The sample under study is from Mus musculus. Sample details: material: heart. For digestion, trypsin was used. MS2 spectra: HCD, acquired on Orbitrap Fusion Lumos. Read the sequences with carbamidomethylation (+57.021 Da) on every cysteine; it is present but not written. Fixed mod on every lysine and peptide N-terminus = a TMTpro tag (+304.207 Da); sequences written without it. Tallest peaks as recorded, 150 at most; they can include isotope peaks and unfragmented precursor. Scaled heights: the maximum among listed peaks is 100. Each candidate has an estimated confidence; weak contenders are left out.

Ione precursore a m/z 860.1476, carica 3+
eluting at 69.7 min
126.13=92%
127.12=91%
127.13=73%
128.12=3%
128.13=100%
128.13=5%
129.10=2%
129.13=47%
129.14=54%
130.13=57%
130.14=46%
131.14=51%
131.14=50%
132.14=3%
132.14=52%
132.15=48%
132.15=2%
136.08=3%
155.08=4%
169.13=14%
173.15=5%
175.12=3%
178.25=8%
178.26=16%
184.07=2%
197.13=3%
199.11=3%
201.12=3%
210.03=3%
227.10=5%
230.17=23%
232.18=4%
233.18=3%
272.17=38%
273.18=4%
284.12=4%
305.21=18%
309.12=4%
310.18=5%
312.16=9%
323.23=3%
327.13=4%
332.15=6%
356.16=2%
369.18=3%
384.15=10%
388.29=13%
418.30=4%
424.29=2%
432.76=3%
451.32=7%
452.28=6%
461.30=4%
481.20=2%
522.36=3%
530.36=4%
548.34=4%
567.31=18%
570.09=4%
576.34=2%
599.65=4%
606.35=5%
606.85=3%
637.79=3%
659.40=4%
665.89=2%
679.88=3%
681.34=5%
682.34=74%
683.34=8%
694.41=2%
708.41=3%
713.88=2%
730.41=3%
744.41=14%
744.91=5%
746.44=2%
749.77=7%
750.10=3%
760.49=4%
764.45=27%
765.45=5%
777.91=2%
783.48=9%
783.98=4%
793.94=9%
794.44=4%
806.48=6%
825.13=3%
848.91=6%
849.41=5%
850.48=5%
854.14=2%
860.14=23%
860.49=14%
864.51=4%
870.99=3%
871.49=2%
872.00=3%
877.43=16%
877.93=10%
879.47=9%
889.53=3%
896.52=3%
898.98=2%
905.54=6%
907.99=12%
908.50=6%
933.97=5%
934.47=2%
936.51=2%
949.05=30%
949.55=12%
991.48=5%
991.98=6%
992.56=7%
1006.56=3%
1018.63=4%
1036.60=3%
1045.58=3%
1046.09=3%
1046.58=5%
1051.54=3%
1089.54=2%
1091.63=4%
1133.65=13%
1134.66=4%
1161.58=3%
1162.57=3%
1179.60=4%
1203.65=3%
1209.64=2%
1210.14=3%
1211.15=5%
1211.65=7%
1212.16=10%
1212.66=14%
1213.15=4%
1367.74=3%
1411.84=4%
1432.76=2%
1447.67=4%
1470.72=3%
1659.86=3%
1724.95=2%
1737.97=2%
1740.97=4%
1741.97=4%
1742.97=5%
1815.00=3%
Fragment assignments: 332.15 y(3) +PQ[Deamidated]S, 764.45 y(4) +K, 879.47 y(5) +D, 992.56 y(6) +I, 1091.63 y(7) +V, 1367.74 y(9) +FE, 949.05 y(11)²⁺ +PK, 1006.56 y(12)²⁺ +D, 452.28 b(1) +F, 567.31 b(2) +D, 682.34 b(3) +D, 606.35 b(5)²⁺ +PK, 679.88 b(6)²⁺ +F, 744.41 b(7)²⁺ +E, 793.94 b(8)²⁺ +V, 850.48 b(9)²⁺ +I, 1815.00 b(10) +D, 907.99 b(10)²⁺, 746.44 y(4)-H2O, 1203.65 y(8)-NH3, 424.29 a(1), 854.14 precursor-H2O³⁺, 860.14 precursor³⁺, 659.40 internal KPQ[Deamidated], 760.49 internal VIDK, 806.48 internal PKFE, 905.54 internal PKFEV, 1018.63 internal PKFEVI, 305.21 intact tag, 126.13 reporter ion, 127.12 reporter ion, 127.13 reporter ion, 128.12 reporter ion, 128.13 reporter ion, 128.13 reporter ion, 129.13 reporter ion, 129.14 reporter ion, 130.13 reporter ion, 130.14 reporter ion, 131.14 reporter ion, 131.14 reporter ion, 132.14 reporter ion, 132.14 reporter ion, 132.15 reporter ion, 132.15 reporter ion, 606.85 b(5)²⁺ M+1, 683.34 b(3) M+1, 744.91 b(7)²⁺ M+1, 765.45 y(4) M+1, 794.44 b(8)²⁺ M+1, 860.49 precursor³⁺ M+1, 908.50 b(10)²⁺ M+1, 949.55 y(11)²⁺ M+1
Assignment: FDDPKFEVIDKPQ[Deamidated]S
Conf.: fairly high, 95%
PTMs: deamidation on Q13; Formula: C100[13C]21H187N19[15N]6O35; Theoretical neutral mass: 2577.4148 Da; Mass error: +2.4 ppm; Backbone bonds with an ion: 10 of 13; Protein's organism: Mus musculus; Order taken from the database: P4-K5, P12-S14